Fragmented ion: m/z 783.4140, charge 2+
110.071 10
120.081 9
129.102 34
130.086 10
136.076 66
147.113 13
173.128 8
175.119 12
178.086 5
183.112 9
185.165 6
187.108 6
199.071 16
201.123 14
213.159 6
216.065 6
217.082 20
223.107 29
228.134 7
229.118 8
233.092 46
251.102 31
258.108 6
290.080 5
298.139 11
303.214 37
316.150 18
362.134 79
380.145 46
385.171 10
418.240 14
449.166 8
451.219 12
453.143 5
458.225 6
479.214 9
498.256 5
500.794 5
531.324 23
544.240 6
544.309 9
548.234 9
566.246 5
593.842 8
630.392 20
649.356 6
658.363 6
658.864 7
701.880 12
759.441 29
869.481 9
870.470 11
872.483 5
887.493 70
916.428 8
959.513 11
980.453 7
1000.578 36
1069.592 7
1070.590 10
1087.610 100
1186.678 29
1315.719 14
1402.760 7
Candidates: {"YSEVSIQEVIDRK": "very strong, 99%"}
Formula: C68H112N18O24 | Calculated mass: 1564.8097 Da | Share of listed intensity explained: 89% | Bonds covered: 12 of 12 | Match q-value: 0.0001 | Taxon: Roseburia intestinalis
Fragment annotation:
110.071 10 ?
120.081 9 ?
129.102 34 y1-H2O
130.086 10 y1-NH3
136.076 66 imm Y
147.113 13 y1
173.128 8 internal SI-CO
175.119 12 ?
178.086 5 ?
183.112 9 internal SI-H2O
185.165 6 internal VI-CO
187.108 6 internal VS
199.071 16 internal SE-H2O
201.123 14 internal SI
213.159 6 internal VI
216.065 6 ?
217.082 20 internal SE
223.107 29 a2
228.134 7 ?
229.118 8 internal EV
233.092 46 b2-H2O
251.102 31 b2
258.108 6 internal QE
290.080 5 ?
298.139 11 internal SEV-H2O
303.214 37 y2
316.150 18 internal SEV
362.134 79 b3-H2O
380.145 46 b3
385.171 10 ?
418.240 14 y3
449.166 8 ?
451.219 12 a4
453.143 5 ?
458.225 6 internal SIQE
479.214 9 b4
498.256 5 ?
500.794 5 y8^2+
531.324 23 y4
544.240 6 ?
544.309 9 y9^2+
548.234 9 b5-H2O
566.246 5 b5
593.842 8 y10^2+
630.392 20 y5
649.356 6 y11-H2O^2+
658.363 6 y11^2+
658.864 7 y11^2+ iso1
701.880 12 y12^2+
759.441 29 y6
869.481 9 y7-H2O
870.470 11 y7-NH3
872.483 5 ?
887.493 70 y7
916.428 8 ?
959.513 11 ?
980.453 7 ?
1000.578 36 y8
1069.592 7 y9-H2O
1070.590 10 y9-NH3
1087.610 100 y9
1186.678 29 y10
1315.719 14 y11
1402.760 7 y12

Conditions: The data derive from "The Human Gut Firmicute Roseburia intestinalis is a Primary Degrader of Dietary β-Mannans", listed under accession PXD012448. The sample was obtained from Roseburia intestinalis L1-82. Sample details: strain: L1-82; genome: PRJNA30005; medium: YCFA with 0.5% glucose; time: mid-exponential phase. Proteins were cut into peptides with trypsin. Setup: Q Exactive, HCD.